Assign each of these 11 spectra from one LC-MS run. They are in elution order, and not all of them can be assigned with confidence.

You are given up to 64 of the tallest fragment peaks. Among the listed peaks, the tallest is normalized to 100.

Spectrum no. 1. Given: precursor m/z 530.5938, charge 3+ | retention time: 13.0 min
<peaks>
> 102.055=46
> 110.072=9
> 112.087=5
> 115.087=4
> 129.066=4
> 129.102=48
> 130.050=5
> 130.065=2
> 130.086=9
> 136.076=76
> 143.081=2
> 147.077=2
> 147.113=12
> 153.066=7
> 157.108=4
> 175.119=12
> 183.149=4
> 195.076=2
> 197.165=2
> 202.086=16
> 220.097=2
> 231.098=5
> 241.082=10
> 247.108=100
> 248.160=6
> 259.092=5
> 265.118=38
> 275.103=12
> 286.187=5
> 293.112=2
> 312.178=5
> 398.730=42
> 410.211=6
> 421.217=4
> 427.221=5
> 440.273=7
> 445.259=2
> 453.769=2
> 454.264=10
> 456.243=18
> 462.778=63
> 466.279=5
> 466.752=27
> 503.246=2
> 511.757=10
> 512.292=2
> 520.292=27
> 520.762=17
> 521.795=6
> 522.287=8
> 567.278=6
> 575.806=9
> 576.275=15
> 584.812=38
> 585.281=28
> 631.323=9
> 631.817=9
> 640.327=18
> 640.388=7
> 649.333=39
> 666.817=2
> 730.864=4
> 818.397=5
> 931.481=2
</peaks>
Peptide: EYEEDGARSIHRK (0.90)
Calculated monoisotopic mass: 1588.7594 Da; Bonds covered: 8 of 12
Assigned peaks:
mz,ion
102.06,a1
110.07,immonium H
112.09,immonium R-NH3
129.07,int(GA)
129.10,y1-H2O
130.09,y1-NH3
136.08,immonium Y
147.11,y1
231.10,int(EE-CO)
241.08,int(EE-H2O)
259.09,int(EE)
265.12,a2
275.10,b2-H2O
286.19,y2-NH3
293.11,b2
440.27,y3
453.77,y8-H2O 2+
454.26,y8-NH3 2+
462.78,y8 2+
520.29,y9 2+
575.81,y10-H2O 2+
584.81,y10 2+
640.33,y11-H2O 2+
640.39,y5
649.33,y11 2+
730.86,y12 2+

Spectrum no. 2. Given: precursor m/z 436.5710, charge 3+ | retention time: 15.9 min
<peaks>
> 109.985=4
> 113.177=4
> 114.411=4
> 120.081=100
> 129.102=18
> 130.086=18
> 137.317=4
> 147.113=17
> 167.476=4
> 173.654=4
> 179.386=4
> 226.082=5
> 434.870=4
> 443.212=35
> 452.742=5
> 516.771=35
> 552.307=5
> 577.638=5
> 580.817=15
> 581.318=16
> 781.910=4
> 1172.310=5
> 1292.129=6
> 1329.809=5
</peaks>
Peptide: FGKAKDNALSEK (0.90)
Calculated monoisotopic mass: 1306.6881 Da; Bonds covered: 4 of 11
Assigned peaks:
mz,ion
120.08,immonium F
129.10,y1-H2O
130.09,y1-NH3
147.11,y1
452.74,y8 2+
552.31,y10 2+
580.82,y11 2+
581.32,y11 2+ isotope

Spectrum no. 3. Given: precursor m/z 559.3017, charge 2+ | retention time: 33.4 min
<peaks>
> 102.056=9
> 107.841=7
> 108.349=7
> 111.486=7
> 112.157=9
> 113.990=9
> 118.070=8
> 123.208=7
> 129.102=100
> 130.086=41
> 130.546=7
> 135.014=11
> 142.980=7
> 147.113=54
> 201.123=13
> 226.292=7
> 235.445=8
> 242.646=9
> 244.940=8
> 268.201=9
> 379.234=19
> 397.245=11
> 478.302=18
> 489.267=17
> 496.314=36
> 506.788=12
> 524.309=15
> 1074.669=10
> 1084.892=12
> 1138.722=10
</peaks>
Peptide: no peptide assigned

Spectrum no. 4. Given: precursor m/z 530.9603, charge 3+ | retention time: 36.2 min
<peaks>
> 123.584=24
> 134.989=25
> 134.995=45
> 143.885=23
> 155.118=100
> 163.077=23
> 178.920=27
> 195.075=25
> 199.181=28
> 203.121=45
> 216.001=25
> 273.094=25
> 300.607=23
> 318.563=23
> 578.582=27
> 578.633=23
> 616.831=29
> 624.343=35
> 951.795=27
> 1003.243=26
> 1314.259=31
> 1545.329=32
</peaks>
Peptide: unassigned

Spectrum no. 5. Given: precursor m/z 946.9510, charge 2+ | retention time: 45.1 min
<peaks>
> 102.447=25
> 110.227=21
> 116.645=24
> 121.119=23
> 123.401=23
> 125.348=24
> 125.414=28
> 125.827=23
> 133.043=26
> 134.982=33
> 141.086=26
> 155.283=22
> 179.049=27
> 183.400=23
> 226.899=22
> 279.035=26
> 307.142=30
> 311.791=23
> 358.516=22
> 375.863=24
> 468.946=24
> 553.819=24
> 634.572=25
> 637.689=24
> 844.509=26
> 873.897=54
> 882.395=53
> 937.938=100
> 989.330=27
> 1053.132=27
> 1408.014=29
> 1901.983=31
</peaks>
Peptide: no peptide assigned

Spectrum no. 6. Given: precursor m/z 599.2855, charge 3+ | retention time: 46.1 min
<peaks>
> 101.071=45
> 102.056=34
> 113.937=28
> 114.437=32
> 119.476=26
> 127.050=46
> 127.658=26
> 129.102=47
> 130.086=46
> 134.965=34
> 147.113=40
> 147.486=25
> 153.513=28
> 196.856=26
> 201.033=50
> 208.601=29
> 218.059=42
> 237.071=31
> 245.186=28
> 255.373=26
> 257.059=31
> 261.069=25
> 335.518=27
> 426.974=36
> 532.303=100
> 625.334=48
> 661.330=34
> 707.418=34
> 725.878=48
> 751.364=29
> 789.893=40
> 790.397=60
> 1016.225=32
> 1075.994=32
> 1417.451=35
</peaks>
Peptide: GC[+57.0215]EAEADRAEVSRFAK (0.90)
Calculated monoisotopic mass: 1794.8319 Da; Bonds covered: 5 of 15
Assigned peaks:
mz,ion
102.06,immonium E
129.10,y1-H2O
130.09,y1-NH3
147.11,y1
218.06,b2
532.30,y9 2+
625.33,y11 2+
707.42,y6
789.89,y14 2+
790.40,y14 2+ isotope

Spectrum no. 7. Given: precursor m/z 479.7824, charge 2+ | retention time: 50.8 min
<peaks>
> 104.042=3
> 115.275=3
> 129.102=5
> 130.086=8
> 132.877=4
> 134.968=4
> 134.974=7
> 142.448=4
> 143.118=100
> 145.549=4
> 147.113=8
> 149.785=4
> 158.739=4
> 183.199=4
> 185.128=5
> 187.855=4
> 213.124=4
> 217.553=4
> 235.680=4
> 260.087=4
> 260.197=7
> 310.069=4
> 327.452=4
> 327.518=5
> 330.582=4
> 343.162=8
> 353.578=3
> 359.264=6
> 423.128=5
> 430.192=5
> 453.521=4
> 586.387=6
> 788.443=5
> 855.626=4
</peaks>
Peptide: KEDKTPLK (0.60)
Assigned peaks:
mz,ion
129.10,y1-H2O
130.09,y1-NH3
147.11,y1
260.20,y2
586.39,y5

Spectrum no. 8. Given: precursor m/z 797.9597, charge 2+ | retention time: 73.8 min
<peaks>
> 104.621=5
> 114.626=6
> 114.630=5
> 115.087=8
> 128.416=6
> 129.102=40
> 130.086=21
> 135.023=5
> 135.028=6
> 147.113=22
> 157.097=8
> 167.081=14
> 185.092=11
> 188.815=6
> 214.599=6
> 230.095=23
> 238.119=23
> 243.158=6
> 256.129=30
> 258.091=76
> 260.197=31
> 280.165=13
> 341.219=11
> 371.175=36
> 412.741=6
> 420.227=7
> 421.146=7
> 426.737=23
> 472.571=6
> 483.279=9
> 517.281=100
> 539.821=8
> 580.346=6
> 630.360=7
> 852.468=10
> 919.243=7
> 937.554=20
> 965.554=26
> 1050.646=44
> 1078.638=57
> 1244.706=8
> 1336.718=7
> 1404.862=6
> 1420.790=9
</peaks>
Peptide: PSAIQQRAILPC[+57.0215]IK (0.90)
Calculated monoisotopic mass: 1593.9025 Da; Bonds covered: 8 of 13
Assigned peaks:
mz,ion
129.10,y1-H2O
130.09,y1-NH3
147.11,y1
157.10,a2
167.08,b2-H2O
185.09,b2
230.10,int(PC[+57.0215]-CO)
238.12,b3-H2O
256.13,b3
258.09,int(PC[+57.0215])
260.20,y2
371.18,int(LPC[+57.0215])
420.23,y3
426.74,b8 2+
483.28,b9 2+
517.28,y4
539.82,b10 2+
630.36,y5
852.47,b8
937.55,a9
965.55,b9
1050.65,a10
1078.64,b10

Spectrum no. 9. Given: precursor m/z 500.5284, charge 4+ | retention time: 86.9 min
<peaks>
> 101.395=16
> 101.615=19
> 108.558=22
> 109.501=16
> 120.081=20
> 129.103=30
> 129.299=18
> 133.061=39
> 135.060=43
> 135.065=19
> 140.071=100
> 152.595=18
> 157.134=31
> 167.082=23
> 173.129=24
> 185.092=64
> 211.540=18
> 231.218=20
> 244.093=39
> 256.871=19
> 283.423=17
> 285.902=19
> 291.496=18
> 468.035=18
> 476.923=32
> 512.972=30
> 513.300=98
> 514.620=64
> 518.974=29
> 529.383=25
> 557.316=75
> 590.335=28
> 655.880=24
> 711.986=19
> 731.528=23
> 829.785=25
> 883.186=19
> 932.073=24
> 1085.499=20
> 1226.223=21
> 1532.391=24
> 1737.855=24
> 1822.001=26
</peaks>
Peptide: none found

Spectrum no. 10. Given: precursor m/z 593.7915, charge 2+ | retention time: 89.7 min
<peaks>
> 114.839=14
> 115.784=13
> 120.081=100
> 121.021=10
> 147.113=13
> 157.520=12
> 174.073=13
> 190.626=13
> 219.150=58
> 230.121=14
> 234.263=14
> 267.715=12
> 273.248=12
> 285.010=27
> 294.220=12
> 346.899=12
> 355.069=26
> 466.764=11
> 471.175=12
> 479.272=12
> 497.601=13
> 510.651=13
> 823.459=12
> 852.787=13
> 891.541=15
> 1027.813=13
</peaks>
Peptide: none found

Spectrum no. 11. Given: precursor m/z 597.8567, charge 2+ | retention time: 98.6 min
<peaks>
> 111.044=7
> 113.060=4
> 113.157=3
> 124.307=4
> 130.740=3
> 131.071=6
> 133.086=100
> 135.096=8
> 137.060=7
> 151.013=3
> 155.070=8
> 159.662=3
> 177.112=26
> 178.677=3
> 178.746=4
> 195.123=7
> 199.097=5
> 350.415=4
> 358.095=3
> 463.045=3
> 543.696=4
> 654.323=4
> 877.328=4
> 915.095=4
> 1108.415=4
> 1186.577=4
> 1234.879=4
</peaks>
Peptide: unassigned

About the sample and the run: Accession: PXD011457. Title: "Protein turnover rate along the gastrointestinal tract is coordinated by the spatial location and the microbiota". The material is from Mus musculus. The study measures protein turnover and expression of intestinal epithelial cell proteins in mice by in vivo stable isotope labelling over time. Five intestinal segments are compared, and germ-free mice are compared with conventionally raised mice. Sample details: fraction: SAX fraction pH 11. Proteolysis: trypsin. The peptide ions were fragmented by HCD.